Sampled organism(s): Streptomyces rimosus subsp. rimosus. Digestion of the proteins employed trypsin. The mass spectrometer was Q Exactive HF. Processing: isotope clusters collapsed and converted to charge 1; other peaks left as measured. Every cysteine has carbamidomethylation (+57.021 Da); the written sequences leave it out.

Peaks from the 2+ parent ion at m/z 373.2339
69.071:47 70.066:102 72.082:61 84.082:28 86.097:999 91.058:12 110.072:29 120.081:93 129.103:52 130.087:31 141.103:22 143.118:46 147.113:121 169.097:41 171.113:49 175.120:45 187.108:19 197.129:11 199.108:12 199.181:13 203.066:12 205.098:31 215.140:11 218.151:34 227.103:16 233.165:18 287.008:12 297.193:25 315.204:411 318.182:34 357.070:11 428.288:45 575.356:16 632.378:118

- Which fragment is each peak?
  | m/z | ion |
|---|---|
| 147.113 | y1 +K |
| 218.151 | y2 +A |
| 315.204 | y3 +P |
| 428.288 | y4 +L |
| 575.356 | y5 +F |
| 632.378 | y6 +G |
| 171.113 | b2 +IG |
| 318.182 | b3 +F |
| 129.103 | y1-H2O |
| 130.087 | y1-NH3 |
| 297.193 | y3-H2O |
| 143.118 | a2 |
| 141.103 | internal-PA-CO |
| 169.097 | internal-PA |
| 205.098 | internal-GF |
| 70.066 | imm P |
| 84.082 | imm K-NH3 |
| 86.097 | imm L/I |
| 120.081 | imm F |

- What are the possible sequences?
  IGFLPAK
How sure: very high

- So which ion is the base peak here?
  The peak at m/z 86.097 is assigned to imm L/I, which represents the immonium ion of leucine or isoleucine.

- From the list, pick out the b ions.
  b2 and b3.